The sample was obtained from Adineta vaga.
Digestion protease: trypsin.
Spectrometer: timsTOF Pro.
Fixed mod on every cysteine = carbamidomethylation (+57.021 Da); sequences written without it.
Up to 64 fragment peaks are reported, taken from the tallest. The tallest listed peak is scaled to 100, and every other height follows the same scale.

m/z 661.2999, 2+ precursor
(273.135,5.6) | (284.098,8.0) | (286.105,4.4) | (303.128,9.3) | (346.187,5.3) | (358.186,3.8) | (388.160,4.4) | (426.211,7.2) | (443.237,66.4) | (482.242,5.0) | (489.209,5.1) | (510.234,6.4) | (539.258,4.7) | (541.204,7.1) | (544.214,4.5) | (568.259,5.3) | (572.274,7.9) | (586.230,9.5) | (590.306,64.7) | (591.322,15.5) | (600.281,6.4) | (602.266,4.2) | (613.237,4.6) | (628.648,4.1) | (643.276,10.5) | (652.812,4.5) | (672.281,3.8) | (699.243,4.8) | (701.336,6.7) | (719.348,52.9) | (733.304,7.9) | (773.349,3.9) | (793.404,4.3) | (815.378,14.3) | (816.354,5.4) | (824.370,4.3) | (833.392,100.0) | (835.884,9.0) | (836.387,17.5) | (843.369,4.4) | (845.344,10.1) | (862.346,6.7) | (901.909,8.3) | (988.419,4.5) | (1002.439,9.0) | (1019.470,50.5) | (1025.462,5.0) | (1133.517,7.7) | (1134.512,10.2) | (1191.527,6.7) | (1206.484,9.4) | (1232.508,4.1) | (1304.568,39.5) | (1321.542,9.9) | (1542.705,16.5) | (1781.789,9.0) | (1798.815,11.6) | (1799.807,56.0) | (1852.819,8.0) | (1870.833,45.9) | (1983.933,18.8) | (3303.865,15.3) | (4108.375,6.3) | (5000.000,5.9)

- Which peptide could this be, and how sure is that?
  TSNWNEFPNGR, 0.99

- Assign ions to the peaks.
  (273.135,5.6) ? | (284.098,8.0) ? | (286.105,4.4) b3-NH3 | (303.128,9.3) b3 | (346.187,5.3) y3 | (358.186,3.8) ? | (388.160,4.4) internal SNW | (426.211,7.2) y4-NH3 | (443.237,66.4) y4 | (482.242,5.0) ? | (489.209,5.1) b4 | (510.234,6.4) y8++ | (539.258,4.7) ? | (541.204,7.1) ? | (544.214,4.5) internal NWNE | (568.259,5.3) ? | (572.274,7.9) ? | (586.230,9.5) b5-NH3 | (590.306,64.7) y5 | (591.322,15.5) ? | (600.281,6.4) ? | (602.266,4.2) y10-NH3++ | (613.237,4.6) ? | (628.648,4.1) ? | (643.276,10.5) ? | (652.812,4.5) ? | (672.281,3.8) ? | (699.243,4.8) ? | (701.336,6.7) y6-H2O | (719.348,52.9) y6 | (733.304,7.9) ? | (773.349,3.9) ? | (793.404,4.3) ? | (815.378,14.3) y7-H2O | (816.354,5.4) y7-NH3 | (824.370,4.3) ? | (833.392,100.0) y7 | (835.884,9.0) ? | (836.387,17.5) ? | (843.369,4.4) ? | (845.344,10.1) ? | (862.346,6.7) b7-NH3 | (901.909,8.3) ? | (988.419,4.5) ? | (1002.439,9.0) y8-NH3 | (1019.470,50.5) y8 | (1025.462,5.0) ? | (1133.517,7.7) y9 | (1134.512,10.2) y9 M+1 | (1191.527,6.7) ? | (1206.484,9.4) ? | (1232.508,4.1) ? | (1304.568,39.5) ? | (1321.542,9.9) ? | (1542.705,16.5) ? | (1781.789,9.0) ? | (1798.815,11.6) ? | (1799.807,56.0) ? | (1852.819,8.0) ? | (1870.833,45.9) ? | (1983.933,18.8) ? | (3303.865,15.3) ? | (4108.375,6.3) ? | (5000.000,5.9) ?